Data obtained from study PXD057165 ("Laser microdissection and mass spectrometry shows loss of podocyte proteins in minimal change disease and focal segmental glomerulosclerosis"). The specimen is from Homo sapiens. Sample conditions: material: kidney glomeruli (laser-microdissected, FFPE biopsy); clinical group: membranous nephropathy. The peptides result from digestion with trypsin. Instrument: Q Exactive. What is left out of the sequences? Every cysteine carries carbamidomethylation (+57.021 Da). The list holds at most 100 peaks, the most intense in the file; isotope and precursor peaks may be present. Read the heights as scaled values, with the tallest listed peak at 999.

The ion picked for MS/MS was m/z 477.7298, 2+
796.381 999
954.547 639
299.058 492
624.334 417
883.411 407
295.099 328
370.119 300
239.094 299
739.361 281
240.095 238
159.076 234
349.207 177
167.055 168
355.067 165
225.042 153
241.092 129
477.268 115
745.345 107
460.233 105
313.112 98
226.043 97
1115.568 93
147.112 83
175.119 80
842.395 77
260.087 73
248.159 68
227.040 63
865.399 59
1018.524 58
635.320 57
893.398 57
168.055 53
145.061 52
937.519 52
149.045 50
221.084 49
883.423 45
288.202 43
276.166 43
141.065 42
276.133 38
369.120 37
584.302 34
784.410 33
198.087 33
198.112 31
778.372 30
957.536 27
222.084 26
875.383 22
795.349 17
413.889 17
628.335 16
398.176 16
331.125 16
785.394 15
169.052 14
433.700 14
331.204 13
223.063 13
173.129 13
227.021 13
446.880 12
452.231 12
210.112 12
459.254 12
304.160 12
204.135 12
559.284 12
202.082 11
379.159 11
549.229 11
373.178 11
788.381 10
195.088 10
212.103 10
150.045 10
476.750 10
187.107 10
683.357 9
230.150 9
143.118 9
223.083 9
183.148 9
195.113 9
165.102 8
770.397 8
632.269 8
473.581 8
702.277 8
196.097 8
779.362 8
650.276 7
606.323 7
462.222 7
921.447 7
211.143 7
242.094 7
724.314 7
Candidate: ASGDFQTTK
Certainty: 99%
PTMs: none
Formula: C40H63N11O16
Monoisotopic mass: 953.4454 Da
Matched intensity: 40%
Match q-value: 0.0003
Species: Homo sapiens
Order not fixed by the main ion series: F5-Q6
Explained peaks: 141.065 b2-H2O; 145.061 int(SG); 147.112 y1; 159.076 b2; 198.087 b3-H2O; 230.150 y2-H2O; 248.159 y2; 260.087 int(SGD); 276.133 int(FQ); 304.160 y5-NH3++; 313.112 b4-H2O; 331.125 b4; 349.207 y3; 433.700 y8-NH3++; 459.254 y4-H2O; 606.323 y5-H2O; 624.334 y5; 739.361 y6; 778.372 y7-H2O; 779.362 y7-NH3; 796.381 y7; 865.399 y8-H2O; 883.411 y8